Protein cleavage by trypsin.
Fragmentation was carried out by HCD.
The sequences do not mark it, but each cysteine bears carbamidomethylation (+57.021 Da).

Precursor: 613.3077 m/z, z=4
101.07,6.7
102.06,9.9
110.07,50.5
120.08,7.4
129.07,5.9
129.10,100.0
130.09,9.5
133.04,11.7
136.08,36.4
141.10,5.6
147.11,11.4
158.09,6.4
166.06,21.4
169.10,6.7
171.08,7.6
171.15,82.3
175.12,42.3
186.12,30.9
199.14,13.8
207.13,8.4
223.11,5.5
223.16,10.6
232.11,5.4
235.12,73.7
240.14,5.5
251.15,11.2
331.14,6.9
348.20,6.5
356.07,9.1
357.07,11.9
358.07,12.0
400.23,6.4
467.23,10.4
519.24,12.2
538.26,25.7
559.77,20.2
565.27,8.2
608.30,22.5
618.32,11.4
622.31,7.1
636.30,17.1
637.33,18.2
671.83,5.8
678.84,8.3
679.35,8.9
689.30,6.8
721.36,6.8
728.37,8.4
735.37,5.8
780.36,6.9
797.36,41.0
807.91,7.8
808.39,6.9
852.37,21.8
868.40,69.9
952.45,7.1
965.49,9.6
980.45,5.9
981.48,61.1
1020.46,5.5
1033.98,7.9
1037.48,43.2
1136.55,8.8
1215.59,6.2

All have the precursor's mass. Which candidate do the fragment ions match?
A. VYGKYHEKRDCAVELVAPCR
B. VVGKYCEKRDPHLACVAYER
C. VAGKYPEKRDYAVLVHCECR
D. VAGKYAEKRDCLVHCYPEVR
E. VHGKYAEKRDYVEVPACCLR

Answer: B (VVGKYCEKRDPHLACVAYER).

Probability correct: 0.99
Peak annotations:
imm(E)	102.06
imm(H)	110.07
imm(C(cam))	133.04
imm(Y)	136.08
y(1)-NH3	158.09
a(2)	171.15
y(1)	175.12
int. GK	186.12
b(2)	199.14
int. HL-CO	223.16
int. PH	235.12
int. HL	251.15
int. ACV	331.14
int. PHL	348.20
int. KRD	400.23
y(3)	467.23
y(4)	538.26
y(9)²⁺	559.77
y(10)²⁺	608.30
b(10)²⁺	618.32
y(5)	637.33
b(12)²⁺	735.37
y(6)	797.36
y(13)²⁺	807.91
y(7)	868.40
y(15)²⁺	952.45
y(8)	981.48
y(16)²⁺	1033.98
y(10)	1215.59